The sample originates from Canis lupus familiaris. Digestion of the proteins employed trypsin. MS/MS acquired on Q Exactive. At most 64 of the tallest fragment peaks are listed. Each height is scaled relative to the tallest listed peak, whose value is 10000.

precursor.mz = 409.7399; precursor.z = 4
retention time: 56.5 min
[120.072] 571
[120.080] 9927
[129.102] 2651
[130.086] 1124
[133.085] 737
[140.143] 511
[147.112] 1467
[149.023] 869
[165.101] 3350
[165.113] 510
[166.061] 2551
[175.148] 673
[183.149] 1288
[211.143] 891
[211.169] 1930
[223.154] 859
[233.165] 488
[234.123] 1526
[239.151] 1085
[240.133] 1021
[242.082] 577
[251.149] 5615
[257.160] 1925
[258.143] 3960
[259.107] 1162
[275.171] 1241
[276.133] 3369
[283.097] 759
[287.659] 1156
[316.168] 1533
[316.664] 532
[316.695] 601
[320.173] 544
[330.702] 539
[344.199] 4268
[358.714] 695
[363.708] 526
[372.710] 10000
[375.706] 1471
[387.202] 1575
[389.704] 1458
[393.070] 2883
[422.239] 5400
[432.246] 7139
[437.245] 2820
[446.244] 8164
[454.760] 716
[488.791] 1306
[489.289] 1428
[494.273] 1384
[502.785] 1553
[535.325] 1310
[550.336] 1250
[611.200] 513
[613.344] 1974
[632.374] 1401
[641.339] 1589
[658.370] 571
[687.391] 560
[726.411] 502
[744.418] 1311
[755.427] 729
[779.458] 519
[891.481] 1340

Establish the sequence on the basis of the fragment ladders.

Precursor m/z 409.7399 at 4+ works out to 1634.930 Da neutral mass.

y ions, from the C-terminus, starting at water plus a proton (19.018):
y1 147.112: +128.094 = K
y2 275.171: +128.059 = Q
y3 422.239: +147.068 = F
y4 535.325: +113.086 = L/I
y5 632.374: +97.049 = P
From the final y ion to the full peptide (MH+): 1003.56 = a gap of unknown composition

b series, read from the N-terminus, beginning at a proton (1.007):
b2 251.149: +250.142 = possibly H + L/I
b ion 437.245: +186.096 = possibly W, or S + V
b ion 550.336: +113.091 = L/I
b ion 687.391: +137.055 = H
b ion 744.418: +57.027 = G
b ion 891.481: +147.063 = F

b 891.481 plus y 632.374 differs from the neutral mass plus two protons by 113.09 = L/I

These singly charged ions give only part of the sequence: {250.142}{186.096}LHGFLPLFQK. L = Leu or Ile.

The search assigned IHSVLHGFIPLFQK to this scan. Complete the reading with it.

250.142 = IH (calculated 250.143)
186.096 = SV (calculated 186.100)
Whole peptide: calculated 1634.930 Da, measured 1634.930.

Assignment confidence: 99%
Annotation:
120.08 → Imm-F
129.10 → y1-H2O+
130.09 → y1-NH3+
147.11 → y1+
183.15 → int. IP-CO
211.14 → int. IP
223.15 → a2+
251.15 → b2+
257.16 → y2-H2O+
258.14 → y2-NH3+
275.17 → y2+
276.13 → int. FQ
316.70 → y5++
320.17 → b3-H2O+
344.20 → b6++
363.71 → b7-H2O++
372.71 → b7++
422.24 → y3+
437.25 → b4+
446.24 → b8++
502.79 → b9++
535.33 → y4+
550.34 → b5+
632.37 → y5+
687.39 → b6+
726.41 → b7-H2O+
744.42 → b7+
891.48 → b8+